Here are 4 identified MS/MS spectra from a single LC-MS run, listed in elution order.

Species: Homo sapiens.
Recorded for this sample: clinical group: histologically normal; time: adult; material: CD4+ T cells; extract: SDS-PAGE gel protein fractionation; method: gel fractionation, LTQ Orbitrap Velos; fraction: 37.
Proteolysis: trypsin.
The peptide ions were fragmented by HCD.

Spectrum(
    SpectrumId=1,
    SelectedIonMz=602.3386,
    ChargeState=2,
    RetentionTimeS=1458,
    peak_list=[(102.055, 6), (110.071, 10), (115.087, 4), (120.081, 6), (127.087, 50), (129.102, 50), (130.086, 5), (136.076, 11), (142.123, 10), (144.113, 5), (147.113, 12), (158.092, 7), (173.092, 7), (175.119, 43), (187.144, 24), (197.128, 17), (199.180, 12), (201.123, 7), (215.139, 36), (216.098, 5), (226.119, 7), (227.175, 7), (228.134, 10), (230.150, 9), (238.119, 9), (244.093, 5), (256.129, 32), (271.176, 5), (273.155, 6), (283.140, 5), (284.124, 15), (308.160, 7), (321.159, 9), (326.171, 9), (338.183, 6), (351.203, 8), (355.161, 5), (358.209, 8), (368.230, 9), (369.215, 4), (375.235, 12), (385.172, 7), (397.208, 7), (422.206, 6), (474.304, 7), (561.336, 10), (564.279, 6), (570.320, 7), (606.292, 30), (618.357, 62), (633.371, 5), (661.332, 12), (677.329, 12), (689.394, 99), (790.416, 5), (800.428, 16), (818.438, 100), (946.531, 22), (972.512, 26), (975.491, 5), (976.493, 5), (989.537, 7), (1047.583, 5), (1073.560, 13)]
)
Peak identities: 818.438 (y8), 689.394 (y7), 618.357 (y6), 129.102 (a1), 175.119 (y1), 946.531 (y9), 800.428 (y8-18), 375.235 (y3), 561.336 (y5), 368.230 (b3-18), 230.150 (a2), 358.209 (y3-17), 158.092 (y1-17), 201.123 (int SL), 474.304 (y4), 102.055 (imm. E), 271.176 (y2-17), 1047.583 (y10), 216.098 (int AGS), 369.215 (b3-17)
Proposed peptide: (carb)-ITKEAGSVSLR (0.90) or ITK(carb)EAGSVSLR (0.10)
Chemical formula: C50H90N16O18; Theoretical neutral mass: 1202.6619 Da; Precursor mass error: +0.6 ppm; From protein: Spectrin alpha chain, non-erythrocytic 1 (SPTAN1, Q13813); Order not fixed by the main ion series: S9-L10

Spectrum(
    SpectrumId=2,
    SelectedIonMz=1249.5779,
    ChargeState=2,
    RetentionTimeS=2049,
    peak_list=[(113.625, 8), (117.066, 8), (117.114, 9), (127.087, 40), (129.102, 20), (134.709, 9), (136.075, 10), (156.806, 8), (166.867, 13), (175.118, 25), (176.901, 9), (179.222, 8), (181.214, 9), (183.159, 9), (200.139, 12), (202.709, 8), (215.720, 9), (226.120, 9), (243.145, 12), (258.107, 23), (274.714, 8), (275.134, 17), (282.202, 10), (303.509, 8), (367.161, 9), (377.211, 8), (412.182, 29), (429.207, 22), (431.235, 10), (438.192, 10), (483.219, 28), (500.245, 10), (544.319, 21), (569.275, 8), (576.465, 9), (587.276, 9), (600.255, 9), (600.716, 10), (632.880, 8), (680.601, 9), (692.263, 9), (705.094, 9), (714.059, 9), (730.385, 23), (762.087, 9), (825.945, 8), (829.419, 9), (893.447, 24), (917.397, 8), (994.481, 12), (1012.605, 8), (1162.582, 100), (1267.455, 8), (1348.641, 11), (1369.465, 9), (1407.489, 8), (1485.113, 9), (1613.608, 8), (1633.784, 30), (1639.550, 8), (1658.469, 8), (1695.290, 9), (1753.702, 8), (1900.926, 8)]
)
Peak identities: 1162.582 (y10), 1633.784 (y15), 412.182 (b4-17), 483.219 (b5-17), 175.118 (y1), 893.447 (y7), 730.385 (y6), 429.207 (b4), 544.319 (y4), 994.481 (y8), 200.139 (int AK), 1348.641 (y12), 431.235 (y3), 136.075 (imm. Y), 500.245 (b5)
Proposed peptide: (carb)-ADAKAYSDPSTGEPATYGELQQR (0.85) or ADAK(carb)AYSDPSTGEPATYGELQQR (0.10)
Chemical formula: C105H160N30O41; Theoretical neutral mass: 2497.1357 Da; Precursor mass error: +2.2 ppm; From protein: Plectin (PLEC, Q15149); Order not fixed by the main ion series: A1-K4, Y6-D8, P9-T11, G12-E13, P14-A15, G18-E19

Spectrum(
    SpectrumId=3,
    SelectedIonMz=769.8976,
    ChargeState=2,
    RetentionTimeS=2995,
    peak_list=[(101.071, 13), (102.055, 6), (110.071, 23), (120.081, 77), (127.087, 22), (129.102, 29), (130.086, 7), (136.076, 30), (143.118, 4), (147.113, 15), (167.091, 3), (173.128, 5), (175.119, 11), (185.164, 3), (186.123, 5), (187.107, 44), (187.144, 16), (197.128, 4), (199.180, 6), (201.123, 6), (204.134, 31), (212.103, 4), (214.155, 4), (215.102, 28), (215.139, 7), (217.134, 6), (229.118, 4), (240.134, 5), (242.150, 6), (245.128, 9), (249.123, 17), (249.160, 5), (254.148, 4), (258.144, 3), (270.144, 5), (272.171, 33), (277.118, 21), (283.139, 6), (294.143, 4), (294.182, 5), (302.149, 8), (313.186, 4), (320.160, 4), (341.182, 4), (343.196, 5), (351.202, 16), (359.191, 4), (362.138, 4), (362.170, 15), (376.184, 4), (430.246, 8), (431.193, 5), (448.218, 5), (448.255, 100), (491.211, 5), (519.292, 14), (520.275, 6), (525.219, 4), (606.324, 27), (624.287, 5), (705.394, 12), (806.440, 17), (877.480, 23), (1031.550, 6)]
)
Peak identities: 448.255 (y4), 120.081 (imm. F), 187.107 (a2), 204.134 (y2), 129.102 (y1-18), 215.102 (b2), 606.324 (y6), 877.480 (y9), 277.118 (int FE), 806.440 (y8), 249.123 (int FE-28), 351.202 (y3), 362.170 (b3), 147.113 (y1), 519.292 (y5), 705.394 (y7), 245.128 (int PF), 430.246 (y4-18), 302.149 (int PFG), 130.086 (y1-17), 201.123 (int TV), 1031.550 (y10-17), 217.134 (int PF-28), 102.055 (imm. E), 240.134 (int VSA-18), 491.211 (b4), 186.123 (y2-18), 448.218 (int FEK(carb)), 173.128 (int TV-28), 359.191 (int ATVS), 376.184 (int VFE), 258.144 (int VSA)
Proposed peptide: DVFEK(carb)ATVSAPFGK (0.98)
Chemical formula: C70H107N17O22; Theoretical neutral mass: 1537.7777 Da; Precursor mass error: +1.9 ppm; From protein: Plectin (PLEC, Q15149); Order not fixed by the main ion series: D1-V2

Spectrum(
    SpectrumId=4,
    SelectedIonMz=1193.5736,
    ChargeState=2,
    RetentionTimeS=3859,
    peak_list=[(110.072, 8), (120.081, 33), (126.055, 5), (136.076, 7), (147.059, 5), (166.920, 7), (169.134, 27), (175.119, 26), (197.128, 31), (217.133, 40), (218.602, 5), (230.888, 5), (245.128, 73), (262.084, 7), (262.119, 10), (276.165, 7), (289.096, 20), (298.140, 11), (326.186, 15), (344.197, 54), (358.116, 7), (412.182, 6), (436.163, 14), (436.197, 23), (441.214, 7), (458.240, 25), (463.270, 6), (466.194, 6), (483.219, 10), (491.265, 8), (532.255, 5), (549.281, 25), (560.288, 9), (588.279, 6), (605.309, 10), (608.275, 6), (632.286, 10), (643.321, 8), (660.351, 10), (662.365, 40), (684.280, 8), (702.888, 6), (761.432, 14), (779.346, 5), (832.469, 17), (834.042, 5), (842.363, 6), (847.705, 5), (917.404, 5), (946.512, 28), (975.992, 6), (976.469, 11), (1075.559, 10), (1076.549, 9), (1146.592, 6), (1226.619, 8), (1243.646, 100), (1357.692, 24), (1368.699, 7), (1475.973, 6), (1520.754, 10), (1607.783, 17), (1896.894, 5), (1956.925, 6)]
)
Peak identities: 1243.646 (y11), 344.197 (int PVF), 662.365 (y5), 120.081 (imm. F), 197.128 (int PV), 946.512 (y8), 169.134 (int PV-28), 175.119 (y1), 458.240 (int PVFN), 549.281 (y4), 1357.692 (y12), 436.197 (y3), 1607.783 (y14), 832.469 (y7), 761.432 (y6), 298.140 (int PAE), 1520.754 (y13), 1075.559 (y9), 262.119 (int FN), 483.219 (int PAENA), 1226.619 (y11-17), 262.084 (int C(cam)T), 276.165 (y2), 136.076 (imm. Y), 1146.592 (y10), 412.182 (int NPAE), 532.255 (y4-17)
Proposed peptide: (carb)-FPVFNMSYNPAENAVLLC(cam)TR (0.99)
Chemical formula: C106H160N28O31S2; Theoretical neutral mass: 2385.1246 Da; Precursor mass error: +3.4 ppm; From protein: Coatomer subunit alpha (COPA, P53621); Order not fixed by the main ion series: F1-M6